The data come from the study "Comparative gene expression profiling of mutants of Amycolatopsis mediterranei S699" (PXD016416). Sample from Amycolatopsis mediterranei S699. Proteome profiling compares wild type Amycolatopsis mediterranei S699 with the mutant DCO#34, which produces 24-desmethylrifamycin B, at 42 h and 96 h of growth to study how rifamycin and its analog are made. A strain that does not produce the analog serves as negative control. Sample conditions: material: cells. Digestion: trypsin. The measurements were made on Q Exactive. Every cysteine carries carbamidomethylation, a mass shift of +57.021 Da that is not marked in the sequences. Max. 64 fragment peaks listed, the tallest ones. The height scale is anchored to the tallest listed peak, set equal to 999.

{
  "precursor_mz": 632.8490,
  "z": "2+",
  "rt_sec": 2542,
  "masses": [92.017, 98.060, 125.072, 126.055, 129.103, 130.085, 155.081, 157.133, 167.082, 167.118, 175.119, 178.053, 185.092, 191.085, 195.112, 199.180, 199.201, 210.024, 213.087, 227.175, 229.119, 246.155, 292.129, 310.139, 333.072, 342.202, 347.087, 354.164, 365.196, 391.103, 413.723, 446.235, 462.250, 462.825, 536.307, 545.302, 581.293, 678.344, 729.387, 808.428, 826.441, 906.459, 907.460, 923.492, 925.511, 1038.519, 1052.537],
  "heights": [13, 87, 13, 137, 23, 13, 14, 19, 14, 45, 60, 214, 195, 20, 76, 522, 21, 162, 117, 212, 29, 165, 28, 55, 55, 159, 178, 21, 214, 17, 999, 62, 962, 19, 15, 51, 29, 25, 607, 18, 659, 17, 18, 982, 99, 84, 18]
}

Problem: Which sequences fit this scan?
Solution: LLDPPPSVAEAR, 0.99

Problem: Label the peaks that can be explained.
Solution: 167.08 (int. PS-H2O); 167.12 (int. PP-CO); 175.12 (y1); 185.09 (int. PS); 195.11 (int. PP); 199.18 (a2); 213.09 (int. DP); 227.18 (b2); 229.12 (int. LD); 246.16 (y2); 310.14 (int. DPP); 342.20 (b3); 365.20 (y7++); 413.72 (y8++); 446.24 (y4); 462.25 (y9++); 536.31 (b5); 545.30 (y5); 581.29 (int. PPSVAE); 729.39 (y7); 808.43 (y8-H2O); 826.44 (y8); 906.46 (y9-NH3); 907.46 (y9-NH3 isotope); 923.49 (y9); 1038.52 (y10)

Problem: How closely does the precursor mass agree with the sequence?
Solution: That is an error of +0.9 ppm, since the calculated m/z is 632.8484.

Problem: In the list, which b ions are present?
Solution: b2, b3 and b5.